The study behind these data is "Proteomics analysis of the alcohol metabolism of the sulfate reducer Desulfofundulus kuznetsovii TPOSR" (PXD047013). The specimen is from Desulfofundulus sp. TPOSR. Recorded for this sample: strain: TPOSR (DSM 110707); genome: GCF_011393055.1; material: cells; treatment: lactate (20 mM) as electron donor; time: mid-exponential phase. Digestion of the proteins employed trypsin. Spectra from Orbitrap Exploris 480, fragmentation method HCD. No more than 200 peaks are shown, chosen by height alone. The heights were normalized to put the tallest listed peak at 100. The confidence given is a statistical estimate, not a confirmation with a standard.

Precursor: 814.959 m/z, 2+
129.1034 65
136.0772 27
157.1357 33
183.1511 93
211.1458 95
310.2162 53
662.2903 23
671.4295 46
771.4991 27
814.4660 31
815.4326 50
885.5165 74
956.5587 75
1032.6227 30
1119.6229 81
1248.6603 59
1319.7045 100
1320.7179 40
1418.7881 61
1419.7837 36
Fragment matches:
885.5165 → y8+
956.5587 → y9+ +A
1119.6229 → y10+ +Y
1248.6603 → y11+ +E
1319.7045 → y12+ +A
1418.7881 → y13+ +V
211.1458 → b2+ +PL
310.2162 → b3+ +V
183.1511 → a2+
136.0772 → imm. Y
1320.7179 → y12+ iso1
1419.7837 → y13+ iso1
Assignment: PLVAEYADILQIGAR - probable
Formula: C74H121N19O22; Explained intensity: 72%; Neutral mass: 1627.903 Da; Stretches of unproven order: P1-L2, D8-R15